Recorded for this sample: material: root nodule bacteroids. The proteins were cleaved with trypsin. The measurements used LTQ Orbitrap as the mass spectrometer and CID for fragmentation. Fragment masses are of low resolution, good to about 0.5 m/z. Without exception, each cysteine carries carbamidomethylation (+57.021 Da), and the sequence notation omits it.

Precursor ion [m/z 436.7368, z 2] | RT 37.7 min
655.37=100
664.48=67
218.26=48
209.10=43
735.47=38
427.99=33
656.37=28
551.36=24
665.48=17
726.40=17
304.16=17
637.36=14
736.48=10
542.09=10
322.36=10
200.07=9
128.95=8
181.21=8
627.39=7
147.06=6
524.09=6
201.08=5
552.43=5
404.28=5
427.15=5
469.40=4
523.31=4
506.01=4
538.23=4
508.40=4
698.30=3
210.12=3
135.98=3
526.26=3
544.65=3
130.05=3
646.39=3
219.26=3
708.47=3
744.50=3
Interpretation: HAIFGEAK (confidence 99%)
Mods: none | Chemical formula: C40H61N11O11 | Monoisotopic mass: 871.4552 Da | Share of listed intensity explained: 87% | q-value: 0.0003 | Neutral mass: 871.459 Da
What each peak is: {"y1+": 147.06, "a2+": 181.21, "b2+": 209.10, "y2+": 218.26, "b3-H2O+": 304.16, "b3+": 322.36, "y4+": 404.28, "prec-H2O++": 427.99, "b4+": 469.40, "b5-H2O+": 508.40, "b5+": 526.26, "y5+": 551.36, "y5+ isotope": 552.43, "a6+": 627.39, "b6-H2O+": 637.36, "y6-H2O+": 646.39, "b6+": 655.37, "b6+ isotope": 656.37, "y6+": 664.48, "y6+ isotope": 665.48, "b7-H2O+": 708.47, "b7+": 726.40, "y7+": 735.47, "y7+ isotope": 736.48}